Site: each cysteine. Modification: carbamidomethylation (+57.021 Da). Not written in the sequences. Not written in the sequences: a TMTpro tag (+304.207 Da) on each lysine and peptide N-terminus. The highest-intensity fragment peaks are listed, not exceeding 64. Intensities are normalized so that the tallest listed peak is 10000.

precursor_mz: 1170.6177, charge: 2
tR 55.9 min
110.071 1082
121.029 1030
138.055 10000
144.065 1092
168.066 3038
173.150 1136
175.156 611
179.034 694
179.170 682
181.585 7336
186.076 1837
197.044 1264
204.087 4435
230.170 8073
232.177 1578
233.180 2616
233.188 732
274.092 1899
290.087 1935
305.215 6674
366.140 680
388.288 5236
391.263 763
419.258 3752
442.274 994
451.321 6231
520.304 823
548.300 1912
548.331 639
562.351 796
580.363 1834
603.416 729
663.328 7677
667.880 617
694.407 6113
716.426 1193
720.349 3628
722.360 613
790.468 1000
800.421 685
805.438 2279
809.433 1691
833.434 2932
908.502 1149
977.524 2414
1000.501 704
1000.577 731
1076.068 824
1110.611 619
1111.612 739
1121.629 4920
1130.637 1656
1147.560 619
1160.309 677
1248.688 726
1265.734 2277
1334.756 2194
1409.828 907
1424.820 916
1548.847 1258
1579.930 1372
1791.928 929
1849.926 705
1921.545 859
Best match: NEDGIKS[Phospho]VDNEK (99%)
Chemical formula: C78[13C]21H166N19[15N]6O36P; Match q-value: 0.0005; Protein's organism: Plasmodium falciparum; Observed mass: 2339.221 Da; Order taken from the database: none
Annotation:
451.32	y1
580.36	y2
694.41	y3
809.43	y4
908.50	y5
419.26	b1
548.30	b2
663.33	b3
720.35	b4
833.43	b5
1265.73	b6
562.35	y2-H2O
977.52	y6-H3PO4
1409.83	y7-H3PO4
1579.93	y9-H3PO4
790.47	y9-H3PO4++
1334.76	b7-H3PO4
667.88	b7-H3PO4++
1548.85	b9-H3PO4
1791.93	b11-H3PO4
391.26	a1
520.30	a2
805.44	a5
1121.63	p-H3PO4++
603.42	internal-GIK
305.22	intact tag

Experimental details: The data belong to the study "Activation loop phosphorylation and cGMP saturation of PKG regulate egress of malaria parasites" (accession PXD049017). Species of origin: Plasmodium falciparum 3D7. Protease: trypsin. Tandem mass spectra were obtained on Orbitrap Eclipse by means of HCD fragmentation.